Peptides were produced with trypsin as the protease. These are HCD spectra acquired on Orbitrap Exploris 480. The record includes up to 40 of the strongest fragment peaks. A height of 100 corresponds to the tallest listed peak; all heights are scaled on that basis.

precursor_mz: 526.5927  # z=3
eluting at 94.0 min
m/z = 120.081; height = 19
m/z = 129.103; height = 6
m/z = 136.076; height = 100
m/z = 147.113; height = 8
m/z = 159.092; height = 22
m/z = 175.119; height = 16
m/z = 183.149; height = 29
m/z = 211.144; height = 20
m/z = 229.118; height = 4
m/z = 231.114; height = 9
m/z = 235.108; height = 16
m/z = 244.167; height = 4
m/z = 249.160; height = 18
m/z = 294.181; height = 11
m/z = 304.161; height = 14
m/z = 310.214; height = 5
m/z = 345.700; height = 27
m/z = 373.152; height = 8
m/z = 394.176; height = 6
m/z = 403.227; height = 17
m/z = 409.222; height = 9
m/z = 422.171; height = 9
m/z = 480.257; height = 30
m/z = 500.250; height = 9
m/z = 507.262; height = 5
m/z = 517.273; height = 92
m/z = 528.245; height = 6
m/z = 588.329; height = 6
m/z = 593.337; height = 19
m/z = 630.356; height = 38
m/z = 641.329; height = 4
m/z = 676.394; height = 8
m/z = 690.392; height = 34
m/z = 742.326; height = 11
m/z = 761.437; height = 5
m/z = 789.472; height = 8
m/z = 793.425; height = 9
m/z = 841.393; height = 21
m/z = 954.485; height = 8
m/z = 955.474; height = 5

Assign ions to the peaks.
imm(Y) (136.076); imm(W) (159.092); y1 (175.119); y6++ (345.700); b3 (373.152); y3 (409.222); y4 (480.257); y5 (593.337); y6 (690.392); y7 (761.437)

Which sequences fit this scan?
ADWLDSEAPLAAYR
Match confidence: 0.99
Close rivals: none close

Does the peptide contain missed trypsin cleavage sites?
No missed sites.

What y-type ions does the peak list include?
y1, y3, y4, y5, y6 and y7.

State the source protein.
Peroxisomal acyl-coenzyme A oxidase 3 (Acox3, Q63448), residues 506 to 519.

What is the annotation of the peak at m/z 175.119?
The peak at m/z 175.119 comes from y1, that is, the last residue (R), charge 1+.